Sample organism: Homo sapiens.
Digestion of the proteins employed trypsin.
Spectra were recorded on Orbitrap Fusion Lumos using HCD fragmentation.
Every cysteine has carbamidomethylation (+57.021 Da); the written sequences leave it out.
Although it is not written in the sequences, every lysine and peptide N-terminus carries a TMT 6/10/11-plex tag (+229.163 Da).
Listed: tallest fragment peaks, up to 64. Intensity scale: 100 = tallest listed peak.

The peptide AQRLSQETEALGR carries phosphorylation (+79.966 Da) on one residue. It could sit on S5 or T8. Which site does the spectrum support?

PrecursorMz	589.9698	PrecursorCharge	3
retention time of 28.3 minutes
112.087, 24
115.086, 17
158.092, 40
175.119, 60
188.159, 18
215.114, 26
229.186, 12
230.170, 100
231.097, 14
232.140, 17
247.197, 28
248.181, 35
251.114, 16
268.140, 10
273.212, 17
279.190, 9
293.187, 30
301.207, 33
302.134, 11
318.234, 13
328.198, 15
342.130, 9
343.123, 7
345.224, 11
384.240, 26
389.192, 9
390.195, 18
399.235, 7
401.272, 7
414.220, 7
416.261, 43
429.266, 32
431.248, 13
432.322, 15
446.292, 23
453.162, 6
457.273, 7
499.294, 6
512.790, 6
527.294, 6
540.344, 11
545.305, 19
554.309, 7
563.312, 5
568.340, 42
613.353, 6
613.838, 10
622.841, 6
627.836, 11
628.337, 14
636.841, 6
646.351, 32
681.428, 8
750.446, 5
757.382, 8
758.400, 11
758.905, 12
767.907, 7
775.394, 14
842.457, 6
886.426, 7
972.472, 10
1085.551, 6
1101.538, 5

The modification is on S5: AQRLS[Phospho]QETEALGR. The ions y6 at 646.351 and y7 at 775.394 fit S5 and not T8.

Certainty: 99%
Fragment ions: 175.119 (y1), 232.140 (y2), 345.224 (y3), 416.261 (y4), 545.305 (y5), 646.351 (y6), 775.394 (y7), 301.207 (b1), 429.266 (b2), 293.187 (b3++), 158.092 (y1-NH3), 215.114 (y2-NH3), 328.198 (y3-NH3), 399.235 (y4-NH3), 527.294 (y5-H2O), 628.337 (y6-H2O), 757.382 (y7-H2O), 886.426 (y8-NH3), 972.472 (y9-H3PO4), 1085.551 (y10-H3PO4), 568.340 (b3-NH3), 681.428 (b4-NH3), 384.240 (b5-H3PO4++), 512.790 (b7-H3PO4++), 563.312 (b8-H3PO4++), 627.836 (b9-H3PO4++), 273.212 (a1), 401.272 (a2), 231.097 (int ET), 302.134 (int TEA), 112.087 (imm. R-NH3), 230.170 (intact tag)